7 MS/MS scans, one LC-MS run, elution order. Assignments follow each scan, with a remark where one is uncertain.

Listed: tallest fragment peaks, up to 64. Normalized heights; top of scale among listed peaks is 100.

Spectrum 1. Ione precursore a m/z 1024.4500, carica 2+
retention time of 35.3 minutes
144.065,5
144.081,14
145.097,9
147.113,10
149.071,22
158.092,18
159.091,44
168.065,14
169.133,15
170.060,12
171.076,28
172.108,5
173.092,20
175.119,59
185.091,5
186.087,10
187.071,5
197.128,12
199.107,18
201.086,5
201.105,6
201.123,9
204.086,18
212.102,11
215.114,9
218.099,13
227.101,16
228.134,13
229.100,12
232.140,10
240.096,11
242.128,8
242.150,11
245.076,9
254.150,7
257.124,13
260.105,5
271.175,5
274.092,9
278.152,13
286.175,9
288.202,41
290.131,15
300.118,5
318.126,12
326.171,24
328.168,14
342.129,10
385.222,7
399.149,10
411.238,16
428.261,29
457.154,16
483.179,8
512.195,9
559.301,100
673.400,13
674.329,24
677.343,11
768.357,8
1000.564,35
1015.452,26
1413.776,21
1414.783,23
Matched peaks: 158.092: y1-NH3; 159.091: imm. W; 175.119: y1; 215.114: y2-NH3; 232.140: y2; 254.150: int PVG; 257.124: int QGA; 290.131: a2; 300.118: b2-H2O; 318.126: b2; 328.168: int MPV; 342.129: int PED; 411.238: y4-NH3; 428.261: y4; 457.154: int PEDD; 559.301: y5; 674.329: y6; 1015.452: y9
Interpretation: WMQGAEDLTPEDDMPVGR via the M+1 peak 90%
Modified residues: none | Source protein: Receptor-type tyrosine-protein phosphatase S (PTPRS, Q13332)

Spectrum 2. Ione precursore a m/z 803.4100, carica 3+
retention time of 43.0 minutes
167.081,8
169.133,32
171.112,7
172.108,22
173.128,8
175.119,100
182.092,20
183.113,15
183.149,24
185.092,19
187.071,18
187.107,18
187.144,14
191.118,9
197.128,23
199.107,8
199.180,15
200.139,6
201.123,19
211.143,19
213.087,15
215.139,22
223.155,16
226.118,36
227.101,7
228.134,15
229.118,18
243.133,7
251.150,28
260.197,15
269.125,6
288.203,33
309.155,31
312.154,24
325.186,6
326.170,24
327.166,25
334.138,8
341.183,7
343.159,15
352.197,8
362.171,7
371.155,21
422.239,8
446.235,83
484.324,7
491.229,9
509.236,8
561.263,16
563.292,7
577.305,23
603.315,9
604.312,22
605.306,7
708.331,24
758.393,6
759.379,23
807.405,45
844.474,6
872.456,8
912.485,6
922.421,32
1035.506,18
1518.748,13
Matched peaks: 172.108: a2; 175.119: y1; 182.092: b2-H2O; 309.155: int PQT-H2O; 327.166: int PQT; 334.138: int FDA; 352.197: int TIH; 362.171: int DVF; 371.155: int PSGE; 446.235: y4; 509.236: b5-NH3; 561.263: y5; 577.305: int PQTIH; 708.331: y6; 758.393: b7-H2O; 759.379: b7-NH3; 807.405: y7; 872.456: b8-NH3; 922.421: y8; 1035.506: y9; 1518.748: y14
Interpretation: QAPQTIHLPSGEILDVFDAAER via the M+1 peak 90%
Modified residues: none | Source protein: Cytoplasmic aconitate hydratase (ACO1, P21399)

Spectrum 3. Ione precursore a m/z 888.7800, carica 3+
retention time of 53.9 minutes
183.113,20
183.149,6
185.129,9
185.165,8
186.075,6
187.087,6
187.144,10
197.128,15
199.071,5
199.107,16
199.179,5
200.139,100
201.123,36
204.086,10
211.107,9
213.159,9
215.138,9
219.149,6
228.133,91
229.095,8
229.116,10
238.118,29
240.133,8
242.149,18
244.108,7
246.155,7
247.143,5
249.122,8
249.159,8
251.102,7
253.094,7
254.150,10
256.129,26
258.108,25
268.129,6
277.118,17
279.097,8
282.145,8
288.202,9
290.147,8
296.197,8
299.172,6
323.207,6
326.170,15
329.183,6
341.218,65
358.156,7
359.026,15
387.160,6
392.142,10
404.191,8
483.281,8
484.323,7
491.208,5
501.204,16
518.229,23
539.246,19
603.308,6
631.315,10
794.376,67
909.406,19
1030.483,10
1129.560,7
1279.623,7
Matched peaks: 183.113: int LS-H2O; 185.165: int LV-CO; 199.107: int PT; 200.139: a2; 201.123: int LS; 211.107: b2-NH3; 213.159: int LV; 219.149: int VF-CO; 228.133: b2; 229.095: int NN; 229.116: int DL; 238.118: int PTG-H2O; 244.108: int GW; 247.143: int VF; 249.122: int FE-CO; 251.102: y4-NH3 2+; 256.129: int PTG; 277.118: int FE; 279.097: int DY; 290.147: y2; 323.207: b3-H2O; 341.218: b3; 387.160: y3-NH3; 392.142: int FED; 404.191: y3; 501.204: y4-NH3; 518.229: y4; 631.315: y5; 794.376: y6; 909.406: y7; 1030.483: y18-H2O 2+; 1279.623: y11
Interpretation: NILVFEDLGWPTGLSIDYLNNDR 90%
Modified residues: none | Source protein: Low-density lipoprotein receptor-related protein 2 (LRP2, P98164)

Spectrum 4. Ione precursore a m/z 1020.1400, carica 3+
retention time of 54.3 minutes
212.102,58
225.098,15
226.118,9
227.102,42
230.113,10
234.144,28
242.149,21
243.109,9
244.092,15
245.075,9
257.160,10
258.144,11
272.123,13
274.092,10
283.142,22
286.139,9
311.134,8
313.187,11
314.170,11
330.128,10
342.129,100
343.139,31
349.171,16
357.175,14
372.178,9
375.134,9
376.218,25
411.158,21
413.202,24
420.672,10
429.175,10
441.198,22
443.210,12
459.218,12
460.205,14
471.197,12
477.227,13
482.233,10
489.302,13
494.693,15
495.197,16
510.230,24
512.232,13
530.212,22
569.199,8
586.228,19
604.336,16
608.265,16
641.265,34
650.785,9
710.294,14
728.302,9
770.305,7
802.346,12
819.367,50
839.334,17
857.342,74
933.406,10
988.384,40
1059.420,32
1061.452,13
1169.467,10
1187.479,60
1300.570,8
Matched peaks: 212.102: int NP; 225.098: b2; 230.113: y4-H2O 2+; 234.144: y2; 242.149: int QI; 243.109: int GAN; 244.092: int QD; 272.123: int AEA; 286.139: int ADV; 313.187: int AQI; 314.170: int IAE; 343.139: int PNM; 349.171: y3; 375.134: int MQD; 411.158: b4; 429.175: b8 2+; 459.218: y4-H2O; 460.205: y4-NH3; 471.197: int PNMQ; 477.227: y4; 482.233: a5; 494.693: b9 2+; 495.197: b9 2+ iso1; 510.230: b5; 530.212: b10 2+; 586.228: int PNMQD; 608.265: y5; 641.265: b6; 650.785: b12 2+; 710.294: b7-H2O; 728.302: b7; 802.346: y7-NH3; 819.367: y7; 839.334: b8-H2O; 857.342: b8; 933.406: y8; 988.384: b9; 1059.420: b10; 1061.452: y10; 1169.467: b11-H2O; 1187.479: b11; 1300.570: b12
Interpretation: HSADVMSEMAQIAEALLQAGANPNMQDSK via the M+1 peak 90%
Modified residues: none | Source protein: Rabankyrin-5 (ANKFY1, Q9P2R3)

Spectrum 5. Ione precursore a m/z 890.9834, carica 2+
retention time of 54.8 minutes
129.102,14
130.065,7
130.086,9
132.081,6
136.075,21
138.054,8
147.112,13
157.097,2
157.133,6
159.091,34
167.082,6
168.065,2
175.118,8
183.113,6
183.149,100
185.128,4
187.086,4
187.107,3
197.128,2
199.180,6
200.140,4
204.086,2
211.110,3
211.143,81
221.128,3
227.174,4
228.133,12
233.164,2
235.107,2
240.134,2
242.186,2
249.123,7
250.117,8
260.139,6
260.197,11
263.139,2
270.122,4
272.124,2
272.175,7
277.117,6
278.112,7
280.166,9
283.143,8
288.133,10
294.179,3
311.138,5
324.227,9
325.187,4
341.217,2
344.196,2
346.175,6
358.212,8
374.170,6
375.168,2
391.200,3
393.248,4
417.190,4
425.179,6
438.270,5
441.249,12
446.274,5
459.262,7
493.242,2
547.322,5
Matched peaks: 129.102: y1-H2O; 130.086: y1-NH3; 136.075: imm. Y; 147.112: y1; 159.091: imm. W; 183.149: a2; 199.180: int LL-CO; 200.140: int LN-CO; 211.143: b2; 221.128: int FT-CO; 227.174: int LL; 228.133: int LN; 242.186: y2-H2O; 249.123: int FT; 250.117: int NY-CO; 260.139: int TW-CO; 260.197: y2; 270.122: int TW-H2O; 277.117: int FE; 278.112: int NY; 283.143: int YF-CO; 288.133: int TW; 311.138: int YF; 324.227: b3; 341.217: int LLN; 358.212: int PLF; 374.170: int FEP; 425.179: int NYF; 438.270: b4; 446.274: y3; 459.262: int PLFT; 547.322: y4
Interpretation: PLLNYFEPLFTWLK 99%
Modified residues: none | Source protein: Angiotensin-converting enzyme 2 (ACE2, Q9BYF1)

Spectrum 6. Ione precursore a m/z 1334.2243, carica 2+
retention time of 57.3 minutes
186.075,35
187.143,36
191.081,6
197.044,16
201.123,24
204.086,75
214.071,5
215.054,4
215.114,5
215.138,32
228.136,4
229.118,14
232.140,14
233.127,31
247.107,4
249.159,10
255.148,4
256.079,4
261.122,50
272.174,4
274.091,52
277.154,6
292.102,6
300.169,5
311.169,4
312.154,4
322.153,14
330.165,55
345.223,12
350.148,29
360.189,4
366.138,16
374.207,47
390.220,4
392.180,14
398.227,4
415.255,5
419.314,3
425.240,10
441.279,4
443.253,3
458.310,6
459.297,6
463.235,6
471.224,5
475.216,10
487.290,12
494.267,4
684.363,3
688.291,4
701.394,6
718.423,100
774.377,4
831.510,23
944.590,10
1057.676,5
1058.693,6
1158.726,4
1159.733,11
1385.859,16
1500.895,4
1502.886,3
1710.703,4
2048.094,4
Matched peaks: 187.143: a2; 215.114: y2-NH3; 215.138: b2; 228.136: int GGL; 232.140: y2; 312.154: b3-H2O; 330.165: b3; 345.223: y3; 374.207: int IPY; 392.180: int DIY; 415.255: a4; 425.240: b4-H2O; 441.279: y4-NH3; 443.253: b4; 458.310: y4; 463.235: int IYW; 487.290: int LIPY; 701.394: y6-NH3; 718.423: y6; 774.377: b6-H2O; 831.510: y7; 944.590: y8; 1057.676: y9; 1158.726: y10; 1385.859: y13; 1500.895: y14
Interpretation: TIDIYWLFDDGGLTLLIPYLLGR 99%
Modified residues: none | Source protein: Solute carrier family 12 member 3 (SLC12A3, P55017)

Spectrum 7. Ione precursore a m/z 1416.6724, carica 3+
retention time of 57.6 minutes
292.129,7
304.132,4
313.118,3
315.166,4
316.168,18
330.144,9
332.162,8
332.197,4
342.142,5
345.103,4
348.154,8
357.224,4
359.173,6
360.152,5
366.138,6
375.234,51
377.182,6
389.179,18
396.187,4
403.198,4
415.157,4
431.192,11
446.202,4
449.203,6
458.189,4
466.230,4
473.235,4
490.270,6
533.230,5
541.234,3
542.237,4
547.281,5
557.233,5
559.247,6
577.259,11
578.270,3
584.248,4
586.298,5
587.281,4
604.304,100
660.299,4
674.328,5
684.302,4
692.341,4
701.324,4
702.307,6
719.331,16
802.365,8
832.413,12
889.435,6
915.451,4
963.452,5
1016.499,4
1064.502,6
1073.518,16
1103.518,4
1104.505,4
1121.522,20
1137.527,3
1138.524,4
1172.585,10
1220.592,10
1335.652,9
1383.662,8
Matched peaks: 292.129: int YQ; 330.144: int PSY-H2O; 332.162: b3; 332.197: int ALF; 345.103: int DGGD; 348.154: int PSY; 357.224: y3-H2O; 359.173: int FQT-H2O; 360.152: int QGSS; 375.234: y3; 377.182: int FQT; 389.179: int QPY; 403.198: int GTML; 446.202: int PYQG; 449.203: int TPSY; 473.235: y4-NH3; 533.230: int PYQGS; 547.281: y5; 577.259: int PSYTQ; 586.298: y6-H2O; 587.281: y6-NH3; 604.304: y6; 701.324: y7-H2O; 702.307: y7-NH3; 719.331: y7; 832.413: y8; 963.452: y9; 1064.502: y10; 1103.518: y11-H2O; 1104.505: y11-NH3; 1121.522: y11; 1138.524: b10-H2O; 1220.592: y12; 1383.662: y13
Interpretation: M[Oxidation]ALFQTPSYTQPYQGSSVTLSTEAFLYVGTMLDGGDLSR 65%; or MALFQTP[Oxidation]SYTQPYQGSSVTLSTEAFLYVGTMLDGGDLSR 25%
Source protein: Uromodulin (UMOD, P07911)

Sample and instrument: The sample originates from Homo sapiens. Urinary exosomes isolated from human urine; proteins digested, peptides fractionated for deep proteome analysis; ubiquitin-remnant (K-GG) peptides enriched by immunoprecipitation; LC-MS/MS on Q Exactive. Sample conditions: material: urinary exosomes. Cleaved with trypsin. Fragmentation used: HCD.